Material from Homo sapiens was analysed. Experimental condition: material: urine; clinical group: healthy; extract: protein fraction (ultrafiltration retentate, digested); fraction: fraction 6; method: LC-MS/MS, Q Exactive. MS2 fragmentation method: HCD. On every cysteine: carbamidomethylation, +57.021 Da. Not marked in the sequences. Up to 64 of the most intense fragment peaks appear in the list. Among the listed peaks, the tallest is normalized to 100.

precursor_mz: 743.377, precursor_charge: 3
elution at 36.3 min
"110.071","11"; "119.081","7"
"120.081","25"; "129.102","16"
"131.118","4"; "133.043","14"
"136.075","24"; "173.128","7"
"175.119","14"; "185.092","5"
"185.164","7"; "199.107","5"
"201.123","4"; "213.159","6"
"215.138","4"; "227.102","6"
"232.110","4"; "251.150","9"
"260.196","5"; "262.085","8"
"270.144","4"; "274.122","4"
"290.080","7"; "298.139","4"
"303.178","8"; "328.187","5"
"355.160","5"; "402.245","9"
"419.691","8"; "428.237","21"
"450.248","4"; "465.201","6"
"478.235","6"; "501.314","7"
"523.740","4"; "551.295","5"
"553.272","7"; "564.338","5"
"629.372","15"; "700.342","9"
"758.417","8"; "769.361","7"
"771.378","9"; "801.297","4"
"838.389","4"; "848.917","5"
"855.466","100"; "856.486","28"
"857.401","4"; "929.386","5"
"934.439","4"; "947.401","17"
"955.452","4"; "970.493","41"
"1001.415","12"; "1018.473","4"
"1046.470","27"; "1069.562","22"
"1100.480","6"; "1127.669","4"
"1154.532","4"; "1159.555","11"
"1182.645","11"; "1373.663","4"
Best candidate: LHSTNFSCVLVDPEQVVQR (almost certain)
Molecular formula: C96H154N28O31S
Calculated mass: 2227.1056 Da
Backbone bonds with an ion: 14 of 18
Species: Homo sapiens
Measured neutral mass: 2227.109 Da
Stretches of unproven order: L1-H2, S3-N5, S7-C8
Matched peaks: {"Imm-H": 110.071, "Imm-F": 120.081, "Imm-C(cam)": 133.043, "y1": 175.119, "internal VL-CO": 185.164, "internal PE-CO": 199.107, "internal VL": 213.159, "internal PE": 227.102, "b2": 251.150, "y2": 303.178, "internal LVD": 328.187, "internal PEQ": 355.160, "y3": 402.245, "y7^2+": 428.237, "b8-H2O^2+": 465.201, "y4": 501.314, "b9^2+": 523.740, "b5": 553.272, "y5": 629.372, "b6": 700.342, "y6": 758.417, "b7-H2O": 769.361, "y7": 855.466, "b8-H2O": 929.386, "b8": 947.401, "y8": 970.493, "a9": 1018.473, "b9": 1046.470, "y9": 1069.562, "b10": 1159.555, "y10": 1182.645}